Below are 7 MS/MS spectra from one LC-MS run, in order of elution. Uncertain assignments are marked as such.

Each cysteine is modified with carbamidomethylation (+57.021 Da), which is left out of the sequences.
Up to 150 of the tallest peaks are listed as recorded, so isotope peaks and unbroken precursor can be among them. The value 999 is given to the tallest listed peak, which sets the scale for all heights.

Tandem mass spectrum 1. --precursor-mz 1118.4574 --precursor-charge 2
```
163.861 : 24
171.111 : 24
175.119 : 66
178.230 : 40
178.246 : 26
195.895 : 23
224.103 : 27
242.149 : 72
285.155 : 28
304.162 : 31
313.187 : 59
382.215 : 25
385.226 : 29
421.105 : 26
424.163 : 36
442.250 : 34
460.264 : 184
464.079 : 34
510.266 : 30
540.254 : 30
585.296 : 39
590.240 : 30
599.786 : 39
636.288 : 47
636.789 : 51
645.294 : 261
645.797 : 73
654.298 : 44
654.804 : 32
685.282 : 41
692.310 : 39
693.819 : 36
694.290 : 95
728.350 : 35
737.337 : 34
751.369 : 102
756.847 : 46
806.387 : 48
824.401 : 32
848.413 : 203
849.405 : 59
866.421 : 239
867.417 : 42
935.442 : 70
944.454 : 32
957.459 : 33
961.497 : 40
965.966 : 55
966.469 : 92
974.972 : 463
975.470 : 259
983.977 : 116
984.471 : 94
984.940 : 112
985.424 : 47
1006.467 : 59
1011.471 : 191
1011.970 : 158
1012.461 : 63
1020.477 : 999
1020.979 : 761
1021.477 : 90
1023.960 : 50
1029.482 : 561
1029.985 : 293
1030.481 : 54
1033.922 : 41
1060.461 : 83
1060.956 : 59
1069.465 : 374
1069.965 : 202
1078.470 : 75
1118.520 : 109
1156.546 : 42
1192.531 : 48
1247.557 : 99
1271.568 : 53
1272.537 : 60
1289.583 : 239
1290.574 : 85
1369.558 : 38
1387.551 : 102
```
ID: VAAAAGSGPS(+79.97)PPCS(+79.97)PGHDRER
Chance of being right: 0.95
Other possibilities: none found
Peaks accounted for: 171.11: b_2, 175.12: y_1, 242.15: b_3, 285.16: internal-AAAA, 304.16: y_2, 313.19: b_4, 442.25: y_3-H2O, 460.26: y_3, 510.27: b_7-H2O, 585.30: b_8, 645.29: y_11-H3PO4^2+, 645.80: y_11-H3PO4^2+ iso1, 685.28: y_11-H2O^2+, 692.31: internal-PGHDRE, 694.29: y_11^2+, 751.37: b_10-H3PO4, 848.41: b_11-H3PO4, 849.41: y_7-NH3, 866.42: y_7, 867.42: y_7 iso1, 935.44: y_8-H3PO4, 1069.47: precursor-H3PO4^2+, 1069.97: precursor-H3PO4^2+ iso1, 1192.53: y_10-H3PO4, 1289.58: y_11-H3PO4, 1369.56: b_15-H3PO4, 1387.55: y_11

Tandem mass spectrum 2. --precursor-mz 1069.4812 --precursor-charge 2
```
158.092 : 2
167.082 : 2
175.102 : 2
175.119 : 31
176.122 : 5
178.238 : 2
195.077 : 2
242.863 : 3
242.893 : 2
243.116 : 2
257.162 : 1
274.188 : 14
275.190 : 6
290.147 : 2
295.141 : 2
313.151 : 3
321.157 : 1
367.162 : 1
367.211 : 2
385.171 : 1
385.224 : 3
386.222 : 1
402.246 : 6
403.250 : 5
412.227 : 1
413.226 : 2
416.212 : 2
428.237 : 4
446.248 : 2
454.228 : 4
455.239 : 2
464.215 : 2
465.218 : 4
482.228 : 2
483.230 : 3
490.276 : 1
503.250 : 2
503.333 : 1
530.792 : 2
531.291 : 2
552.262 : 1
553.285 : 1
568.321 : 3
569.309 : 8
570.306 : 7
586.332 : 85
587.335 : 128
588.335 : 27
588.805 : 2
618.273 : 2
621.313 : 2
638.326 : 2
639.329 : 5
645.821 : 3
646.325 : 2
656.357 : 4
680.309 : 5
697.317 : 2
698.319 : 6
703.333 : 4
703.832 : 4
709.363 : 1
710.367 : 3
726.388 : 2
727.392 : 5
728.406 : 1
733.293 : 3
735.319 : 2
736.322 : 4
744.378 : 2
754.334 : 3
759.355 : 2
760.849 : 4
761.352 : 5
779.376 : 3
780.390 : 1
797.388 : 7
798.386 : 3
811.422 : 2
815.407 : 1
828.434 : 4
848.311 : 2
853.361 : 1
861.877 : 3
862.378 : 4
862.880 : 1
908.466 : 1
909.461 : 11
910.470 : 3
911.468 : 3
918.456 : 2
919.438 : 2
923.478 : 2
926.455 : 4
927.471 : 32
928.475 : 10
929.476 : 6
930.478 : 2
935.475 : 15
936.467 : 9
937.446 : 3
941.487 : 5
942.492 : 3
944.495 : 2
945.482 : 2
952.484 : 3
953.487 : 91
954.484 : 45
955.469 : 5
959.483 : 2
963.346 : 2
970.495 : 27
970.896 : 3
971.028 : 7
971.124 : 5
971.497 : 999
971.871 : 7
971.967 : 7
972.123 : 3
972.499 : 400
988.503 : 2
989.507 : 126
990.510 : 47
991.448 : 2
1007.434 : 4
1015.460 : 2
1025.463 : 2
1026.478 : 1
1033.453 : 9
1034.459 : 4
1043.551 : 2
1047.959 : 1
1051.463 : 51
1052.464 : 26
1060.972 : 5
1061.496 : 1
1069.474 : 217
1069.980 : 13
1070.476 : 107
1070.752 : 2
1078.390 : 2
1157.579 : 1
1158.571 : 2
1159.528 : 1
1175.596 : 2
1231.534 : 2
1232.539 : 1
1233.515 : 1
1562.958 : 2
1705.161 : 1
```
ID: TAKDSDDDDDVTVTVDRDR
Chance of being right: 0.60
Other possibilities: none found
Peaks accounted for: 158.09: y_1-NH3, 175.12: y_1, 176.12: y_1 iso1, 290.15: y_2, 416.21: b_4, 428.24: y_3-H2O, 446.25: y_3, 503.25: b_5, 530.79: y_9^2+, 531.29: y_9^2+ iso1, 618.27: b_6, 645.82: y_11^2+, 646.33: y_11^2+ iso1, 703.33: y_12^2+, 703.83: y_12^2+ iso1, 733.29: b_7, 744.38: y_6-NH3, 760.85: y_13^2+, 761.35: y_13^2+ iso1, 848.31: b_8, 853.36: y_15-NH3^2+, 861.88: y_15^2+, 862.38: y_15^2+ iso1, 862.88: y_15^2+ iso2, 944.50: y_8-NH3, 963.35: b_9, 1043.55: y_9-NH3, 1060.97: precursor-NH3^2+, 1069.47: precursor^2+, 1069.98: precursor^2+ iso1, 1078.39: b_10, 1157.58: y_10-H2O, 1158.57: y_10-NH3, 1175.60: y_10

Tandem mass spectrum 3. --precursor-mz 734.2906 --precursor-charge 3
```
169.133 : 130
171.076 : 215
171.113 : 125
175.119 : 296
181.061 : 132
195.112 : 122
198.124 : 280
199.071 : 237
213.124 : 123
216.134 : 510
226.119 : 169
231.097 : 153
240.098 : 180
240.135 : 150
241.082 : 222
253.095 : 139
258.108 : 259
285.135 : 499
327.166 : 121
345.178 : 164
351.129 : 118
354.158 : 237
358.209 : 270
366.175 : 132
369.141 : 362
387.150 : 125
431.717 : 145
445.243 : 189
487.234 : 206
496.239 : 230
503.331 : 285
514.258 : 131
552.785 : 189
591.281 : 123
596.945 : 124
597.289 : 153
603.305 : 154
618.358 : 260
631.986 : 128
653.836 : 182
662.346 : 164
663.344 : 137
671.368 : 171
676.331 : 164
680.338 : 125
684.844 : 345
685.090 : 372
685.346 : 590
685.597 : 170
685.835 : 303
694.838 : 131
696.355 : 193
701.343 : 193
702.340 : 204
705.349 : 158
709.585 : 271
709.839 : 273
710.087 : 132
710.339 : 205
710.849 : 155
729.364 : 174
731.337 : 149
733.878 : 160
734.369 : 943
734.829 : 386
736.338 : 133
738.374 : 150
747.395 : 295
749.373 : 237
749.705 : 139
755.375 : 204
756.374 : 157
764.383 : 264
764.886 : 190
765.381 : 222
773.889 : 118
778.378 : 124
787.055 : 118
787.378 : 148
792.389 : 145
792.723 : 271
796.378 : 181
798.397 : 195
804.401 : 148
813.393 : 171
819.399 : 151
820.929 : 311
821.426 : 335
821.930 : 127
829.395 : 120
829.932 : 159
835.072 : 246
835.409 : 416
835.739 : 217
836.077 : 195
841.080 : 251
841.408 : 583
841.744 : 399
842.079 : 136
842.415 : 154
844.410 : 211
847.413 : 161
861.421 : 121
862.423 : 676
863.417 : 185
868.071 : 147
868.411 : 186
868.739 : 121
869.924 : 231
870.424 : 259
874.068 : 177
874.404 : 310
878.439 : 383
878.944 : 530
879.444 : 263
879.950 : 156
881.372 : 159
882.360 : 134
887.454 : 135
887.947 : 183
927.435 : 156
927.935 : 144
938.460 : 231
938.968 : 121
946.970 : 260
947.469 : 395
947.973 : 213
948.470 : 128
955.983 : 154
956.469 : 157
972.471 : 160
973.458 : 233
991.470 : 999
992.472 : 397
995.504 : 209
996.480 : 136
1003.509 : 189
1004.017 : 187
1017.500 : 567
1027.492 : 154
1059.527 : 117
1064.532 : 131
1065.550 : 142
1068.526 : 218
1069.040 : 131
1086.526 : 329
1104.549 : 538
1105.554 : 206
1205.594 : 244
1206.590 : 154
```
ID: ES(+79.97)SES(+79.97)TNTTIEDEDTKVR
Chance of being right: 0.25
Other possibilities: ESS(+79.97)ES(+79.97)TNTTIEDEDTKVR - 0.25; ESSES(+79.97)T(+79.97)NTTIEDEDTKVR - 0.15; ES(+79.97)S(+79.97)ESTNTTIEDEDTKVR - 0.15
Localization is not certain.
Peaks accounted for for the leading candidate: 175.12: y_1, 199.07: b_2-H3PO4, 327.17: internal-DTK-H2O, 345.18: internal-DTK, 431.72: y_7^2+, 487.23: y_8-H2O^2+, 496.24: y_8^2+, 503.33: y_4, 552.79: y_9^2+, 603.31: y_10^2+, 618.36: y_5, 653.84: y_11^2+, 702.34: y_12-NH3^2+, 747.40: y_6, 844.41: y_7-H2O, 862.42: y_7, 973.46: y_8-H2O, 991.47: y_8, 992.47: y_8 iso1, 1104.55: y_9, 1105.55: y_9 iso1, 1205.59: y_10, 1206.59: y_10 iso1

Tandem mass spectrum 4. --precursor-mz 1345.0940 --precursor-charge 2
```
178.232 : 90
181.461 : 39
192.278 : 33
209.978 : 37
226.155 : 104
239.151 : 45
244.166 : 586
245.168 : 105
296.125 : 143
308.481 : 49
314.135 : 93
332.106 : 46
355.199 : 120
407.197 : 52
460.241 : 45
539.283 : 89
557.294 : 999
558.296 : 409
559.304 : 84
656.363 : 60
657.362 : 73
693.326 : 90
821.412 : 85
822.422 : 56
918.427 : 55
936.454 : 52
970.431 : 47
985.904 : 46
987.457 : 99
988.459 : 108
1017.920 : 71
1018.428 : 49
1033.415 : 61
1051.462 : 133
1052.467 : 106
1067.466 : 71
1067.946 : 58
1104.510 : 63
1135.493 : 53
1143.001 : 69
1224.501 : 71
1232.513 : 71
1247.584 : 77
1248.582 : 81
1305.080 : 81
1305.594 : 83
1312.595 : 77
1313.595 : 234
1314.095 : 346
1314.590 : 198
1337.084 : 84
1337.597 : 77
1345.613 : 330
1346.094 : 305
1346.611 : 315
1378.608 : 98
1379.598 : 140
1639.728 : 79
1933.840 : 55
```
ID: YKDSAQKDDM(+15.99)IFEDCGNVPSEPK
Chance of being right: 0.99
Other possibilities: none found
Peaks accounted for: 226.16: y_2-H2O, 244.17: y_2, 245.17: y_2 iso1, 296.13: internal-PSE-H2O, 314.14: internal-PSE, 355.20: y_3-H2O, 407.20: b_3, 460.24: y_4, 539.28: y_5-H2O, 557.29: y_5, 558.30: y_5 iso1, 559.30: y_5 iso2, 656.36: y_6, 693.33: b_6, 821.41: b_7, 822.42: b_7 iso1, 918.43: b_8-H2O, 936.45: b_8, 970.43: y_9-NH3, 987.46: y_9, 988.46: y_9 iso1, 1051.46: b_9, 1052.47: b_9 iso1, 1378.61: y_12

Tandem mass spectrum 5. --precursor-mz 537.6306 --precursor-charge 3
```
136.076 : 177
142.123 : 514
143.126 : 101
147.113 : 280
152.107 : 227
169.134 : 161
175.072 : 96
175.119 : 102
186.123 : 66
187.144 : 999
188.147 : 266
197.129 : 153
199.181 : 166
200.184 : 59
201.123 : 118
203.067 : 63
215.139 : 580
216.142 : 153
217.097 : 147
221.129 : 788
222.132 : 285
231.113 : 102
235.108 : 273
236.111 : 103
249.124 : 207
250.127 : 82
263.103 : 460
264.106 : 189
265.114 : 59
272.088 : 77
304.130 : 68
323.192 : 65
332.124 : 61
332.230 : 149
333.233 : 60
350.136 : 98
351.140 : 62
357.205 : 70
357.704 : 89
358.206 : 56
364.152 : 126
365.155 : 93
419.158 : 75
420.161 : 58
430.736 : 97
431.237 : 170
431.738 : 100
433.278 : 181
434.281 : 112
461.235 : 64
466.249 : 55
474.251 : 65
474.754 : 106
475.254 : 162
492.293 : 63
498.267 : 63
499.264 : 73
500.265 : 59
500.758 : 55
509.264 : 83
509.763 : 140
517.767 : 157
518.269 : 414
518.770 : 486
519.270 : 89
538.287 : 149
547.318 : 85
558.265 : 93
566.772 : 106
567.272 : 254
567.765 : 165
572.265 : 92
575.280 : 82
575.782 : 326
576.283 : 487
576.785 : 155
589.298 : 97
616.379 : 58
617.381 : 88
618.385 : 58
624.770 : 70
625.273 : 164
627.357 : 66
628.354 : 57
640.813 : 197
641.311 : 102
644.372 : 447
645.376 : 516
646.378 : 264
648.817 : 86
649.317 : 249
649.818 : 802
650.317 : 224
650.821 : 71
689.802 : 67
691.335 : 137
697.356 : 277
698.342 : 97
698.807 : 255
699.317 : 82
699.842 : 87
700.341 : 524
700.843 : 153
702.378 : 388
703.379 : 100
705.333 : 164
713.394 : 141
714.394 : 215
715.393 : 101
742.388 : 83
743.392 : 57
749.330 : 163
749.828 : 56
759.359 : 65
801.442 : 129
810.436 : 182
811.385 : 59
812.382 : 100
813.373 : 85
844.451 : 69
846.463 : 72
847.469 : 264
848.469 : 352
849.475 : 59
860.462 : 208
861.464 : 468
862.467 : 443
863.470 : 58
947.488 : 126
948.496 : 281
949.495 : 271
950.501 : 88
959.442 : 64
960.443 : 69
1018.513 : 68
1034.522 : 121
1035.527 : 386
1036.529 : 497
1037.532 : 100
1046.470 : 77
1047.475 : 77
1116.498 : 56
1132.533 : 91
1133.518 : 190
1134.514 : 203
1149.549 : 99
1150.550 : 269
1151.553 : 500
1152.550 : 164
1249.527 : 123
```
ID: DLKPENIVLQQGEK
Chance of being right: 0.90
Other possibilities: none found
Peaks accounted for: 147.11: y_1, 201.12: a_2, 461.24: y_4, 572.27: y_5-NH3, 589.30: y_5, 697.36: b_6, 702.38: y_6, 703.38: y_6 iso1, 801.44: y_7, 810.44: b_7

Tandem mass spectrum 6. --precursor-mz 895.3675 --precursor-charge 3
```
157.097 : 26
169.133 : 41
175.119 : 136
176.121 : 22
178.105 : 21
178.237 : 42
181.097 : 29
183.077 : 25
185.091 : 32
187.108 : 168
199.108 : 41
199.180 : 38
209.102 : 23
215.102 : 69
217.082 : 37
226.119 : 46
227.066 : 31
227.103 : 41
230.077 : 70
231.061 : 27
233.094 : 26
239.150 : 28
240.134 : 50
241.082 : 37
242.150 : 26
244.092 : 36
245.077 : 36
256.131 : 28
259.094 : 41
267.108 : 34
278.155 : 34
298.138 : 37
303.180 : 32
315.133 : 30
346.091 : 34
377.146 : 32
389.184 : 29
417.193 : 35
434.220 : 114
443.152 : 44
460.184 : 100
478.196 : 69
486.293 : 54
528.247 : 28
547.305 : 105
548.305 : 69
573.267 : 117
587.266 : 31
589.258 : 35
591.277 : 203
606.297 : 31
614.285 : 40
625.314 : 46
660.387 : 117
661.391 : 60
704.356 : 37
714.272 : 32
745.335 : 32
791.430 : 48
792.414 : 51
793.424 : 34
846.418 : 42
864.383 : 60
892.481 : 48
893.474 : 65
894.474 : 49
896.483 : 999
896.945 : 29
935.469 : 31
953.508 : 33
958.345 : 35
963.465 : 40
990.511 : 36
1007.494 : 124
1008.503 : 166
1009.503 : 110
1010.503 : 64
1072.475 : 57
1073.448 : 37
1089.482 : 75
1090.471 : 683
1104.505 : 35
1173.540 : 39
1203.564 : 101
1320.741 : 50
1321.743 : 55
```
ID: QKDEDDDEEEDDDVDTMLIMQR
Chance of being right: 0.90
Other possibilities: none found
Peaks accounted for: 175.12: y_1, 176.12: y_1 iso1, 209.10: y_3-NH3^2+, 239.15: b_2-H2O, 240.13: b_2-NH3, 303.18: y_2, 346.09: internal-DDD, 417.19: y_3-NH3, 434.22: y_3, 547.31: y_4, 548.31: y_4 iso1, 660.39: y_5, 661.39: y_5 iso1, 714.27: b_6-NH3, 791.43: y_6, 892.48: y_7, 958.35: b_8-NH3, 1007.49: y_8

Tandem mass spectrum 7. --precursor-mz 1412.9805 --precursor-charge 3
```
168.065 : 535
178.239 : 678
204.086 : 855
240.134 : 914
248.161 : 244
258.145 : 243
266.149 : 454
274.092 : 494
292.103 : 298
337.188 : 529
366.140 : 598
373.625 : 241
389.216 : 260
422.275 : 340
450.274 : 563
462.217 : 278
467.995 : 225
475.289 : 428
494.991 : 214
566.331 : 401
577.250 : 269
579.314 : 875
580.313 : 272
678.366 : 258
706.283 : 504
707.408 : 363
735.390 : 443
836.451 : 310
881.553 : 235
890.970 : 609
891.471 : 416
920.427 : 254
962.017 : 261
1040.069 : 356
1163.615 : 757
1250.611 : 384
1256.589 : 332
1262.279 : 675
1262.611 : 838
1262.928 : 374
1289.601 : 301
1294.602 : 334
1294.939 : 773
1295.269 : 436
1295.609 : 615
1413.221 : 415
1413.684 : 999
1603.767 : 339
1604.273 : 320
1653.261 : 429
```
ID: no reliable match

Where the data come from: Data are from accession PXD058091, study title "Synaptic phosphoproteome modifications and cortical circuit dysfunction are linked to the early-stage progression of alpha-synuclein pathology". Source organism: Mus musculus. Sample conditions: strain: C57; material: sensorimotor cortex homogenate; treatment: alpha-synuclein preformed fibrils; time: 3 months post-injection; extract: phosphopeptide enrichment (PolyMAC). The peptides result from digestion with trypsin. The peptide ions were fragmented by HCD; the mass spectrometer was Orbitrap Fusion Lumos.